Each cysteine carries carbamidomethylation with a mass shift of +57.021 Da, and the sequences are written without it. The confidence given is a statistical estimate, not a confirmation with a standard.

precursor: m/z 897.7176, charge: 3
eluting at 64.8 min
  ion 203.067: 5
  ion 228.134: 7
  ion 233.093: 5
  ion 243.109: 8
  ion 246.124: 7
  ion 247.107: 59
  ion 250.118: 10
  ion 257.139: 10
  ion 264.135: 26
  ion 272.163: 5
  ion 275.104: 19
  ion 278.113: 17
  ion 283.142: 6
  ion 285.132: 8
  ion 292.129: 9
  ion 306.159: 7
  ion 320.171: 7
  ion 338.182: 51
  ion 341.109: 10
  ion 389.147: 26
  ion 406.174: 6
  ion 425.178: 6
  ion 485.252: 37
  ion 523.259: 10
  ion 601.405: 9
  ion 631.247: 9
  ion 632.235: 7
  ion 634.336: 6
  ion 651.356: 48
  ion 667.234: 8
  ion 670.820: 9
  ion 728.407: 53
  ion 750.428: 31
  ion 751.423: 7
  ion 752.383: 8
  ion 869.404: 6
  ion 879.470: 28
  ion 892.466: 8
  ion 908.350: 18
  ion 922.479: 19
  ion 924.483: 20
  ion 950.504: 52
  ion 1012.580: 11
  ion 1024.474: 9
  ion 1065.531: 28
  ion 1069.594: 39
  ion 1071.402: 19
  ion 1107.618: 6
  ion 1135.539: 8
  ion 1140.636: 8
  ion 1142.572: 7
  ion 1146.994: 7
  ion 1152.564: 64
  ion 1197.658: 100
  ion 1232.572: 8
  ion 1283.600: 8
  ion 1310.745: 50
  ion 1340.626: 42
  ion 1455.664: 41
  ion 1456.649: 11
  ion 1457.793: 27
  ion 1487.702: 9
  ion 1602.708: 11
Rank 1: QYNQDYNYFDGMSDAEVNSFRK (confident)
Mods: none; Elemental formula: C117H163N31O41S; Bond coverage: 12 of 21; Order taken from the database: Q1-Y2, Q4-Y8, N18-K22
Annotated peaks:
- 203.067: int. SD
- 243.109: int. NQ
- 250.118: int. YN-CO
- 264.135: a2
- 275.104: b2-NH3
- 278.113: int. YN
- 292.129: b2
- 389.147: b3-NH3
- 406.174: b3
- 631.247: b5-H2O
- 632.235: b5-NH3
- 634.336: y5-NH3
- 651.356: y5
- 670.820: y12++
- 750.428: y6
- 879.470: y7
- 908.350: b7-H2O
- 950.504: y8
- 1065.531: y9
- 1135.539: y10-NH3
- 1152.564: y10
- 1283.600: y11
- 1340.626: y12
- 1455.664: y13
- 1602.708: y14

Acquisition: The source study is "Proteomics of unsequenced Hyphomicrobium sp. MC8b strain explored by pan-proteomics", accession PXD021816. The specimen is from Hyphomicrobium sp. MC8b. Recorded for this sample: strain: MC8b; material: cells; medium: mineral minimal medium; time: exponential phase; genome: PRJEB40967. The peptides result from digestion with trypsin. Acquired on Q Exactive HF.